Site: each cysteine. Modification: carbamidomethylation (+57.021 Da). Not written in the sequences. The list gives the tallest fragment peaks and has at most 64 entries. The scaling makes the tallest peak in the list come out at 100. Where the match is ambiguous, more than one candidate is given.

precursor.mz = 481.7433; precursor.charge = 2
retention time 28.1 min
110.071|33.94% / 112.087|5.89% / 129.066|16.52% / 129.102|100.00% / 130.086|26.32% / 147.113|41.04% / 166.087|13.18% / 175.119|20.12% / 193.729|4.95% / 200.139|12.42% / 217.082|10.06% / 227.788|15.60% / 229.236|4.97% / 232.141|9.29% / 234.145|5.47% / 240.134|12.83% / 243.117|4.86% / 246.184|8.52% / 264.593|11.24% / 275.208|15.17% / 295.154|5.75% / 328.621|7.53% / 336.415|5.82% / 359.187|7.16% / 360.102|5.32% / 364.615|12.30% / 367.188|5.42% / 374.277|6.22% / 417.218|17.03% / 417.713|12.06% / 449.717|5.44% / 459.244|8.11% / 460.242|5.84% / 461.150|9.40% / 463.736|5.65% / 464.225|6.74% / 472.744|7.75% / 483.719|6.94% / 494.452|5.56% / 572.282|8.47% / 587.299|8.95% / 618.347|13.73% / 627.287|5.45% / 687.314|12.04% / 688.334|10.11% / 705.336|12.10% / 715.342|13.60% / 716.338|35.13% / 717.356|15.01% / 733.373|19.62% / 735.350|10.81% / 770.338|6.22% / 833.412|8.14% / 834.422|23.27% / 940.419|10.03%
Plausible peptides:
  GATDEDVKK | 0.99
Modified residues: none
Formula: C39H67N11O17
Precursor mass error: +0.4 ppm
Cleavages seen: 6 of 8
Species: Mus musculus
Residues the ladder does not order: G1-A2, E5-D6
Assignments: y1-H2O 129.10, y1 147.11, y1-NH3 130.09, y7 834.42, y6 733.37, b2 129.07, y2 275.21, y5 618.35, y7++ 417.71, int(TDED) 461.15, y3 374.28, y6++ 367.19, int(DED) 360.10

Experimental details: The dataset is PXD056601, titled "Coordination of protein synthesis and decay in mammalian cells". Source organism: Mus musculus. Enzyme used for proteolysis: trypsin. The mass spectrometer used was Orbitrap Exploris 480, with HCD as the fragmentation method.